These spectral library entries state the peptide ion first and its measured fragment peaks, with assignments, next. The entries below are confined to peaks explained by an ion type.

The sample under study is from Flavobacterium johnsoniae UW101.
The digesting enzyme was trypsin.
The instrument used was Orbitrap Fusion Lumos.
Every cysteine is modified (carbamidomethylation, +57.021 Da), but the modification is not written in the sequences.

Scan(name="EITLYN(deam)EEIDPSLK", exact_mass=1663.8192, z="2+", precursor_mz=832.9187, MZ=[215.14,225.12,243.13,326.17,344.18,426.27,439.26,444.28,487.20,559.31,672.39,801.44,930.48,1045.50,1208.57,1321.65,1422.70], rel=[44,11,17,45,18,8,10,100,6,15,7,12,14,59,46,6,10], annotation=["a2","b2-H2O","b2","b3-H2O","b3","y4-H2O","b4-H2O","y4","internal N(deam)EEI","y5","y6","y7","y8","y9","y10","y11","y12"])
Match confidence: almost certain, 99%